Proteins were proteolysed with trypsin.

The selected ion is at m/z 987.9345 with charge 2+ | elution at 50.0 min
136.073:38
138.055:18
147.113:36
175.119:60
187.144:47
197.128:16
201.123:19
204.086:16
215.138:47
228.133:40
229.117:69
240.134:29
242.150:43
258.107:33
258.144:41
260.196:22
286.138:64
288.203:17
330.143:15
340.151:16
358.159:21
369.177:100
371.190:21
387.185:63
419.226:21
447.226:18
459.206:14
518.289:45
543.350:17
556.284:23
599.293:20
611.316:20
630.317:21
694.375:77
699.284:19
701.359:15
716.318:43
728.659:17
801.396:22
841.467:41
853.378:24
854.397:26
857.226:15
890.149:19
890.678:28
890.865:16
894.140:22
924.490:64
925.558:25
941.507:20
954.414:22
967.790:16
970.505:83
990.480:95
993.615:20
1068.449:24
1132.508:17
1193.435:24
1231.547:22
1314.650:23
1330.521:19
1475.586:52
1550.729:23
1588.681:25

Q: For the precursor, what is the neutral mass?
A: 1973.854 Da, i.e. (m/z − 1.00728) × 2.

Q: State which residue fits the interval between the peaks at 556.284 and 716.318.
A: A residue mass of 160.031, that of cysteine (C) with carbamidomethylation, matches the observed gap of 160.034.

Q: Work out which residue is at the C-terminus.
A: That is lysine (K).

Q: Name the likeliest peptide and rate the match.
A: DGLTLEDYNTHC[+57.0215]SANHK (0.99)

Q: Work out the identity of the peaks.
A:
imm Y 136.073
y1 147.113
a3 258.144
b3 286.138
int(LED-H2O) 340.151
int(LED) 358.159
b4-H2O 369.177
b4 387.185
int(TLED) 459.206
y5 556.284
y6-NH3 699.284
y6 716.318
y7 853.378
y8 954.414
y9 1068.449
y10 1231.547
y12 1475.586
y13 1588.681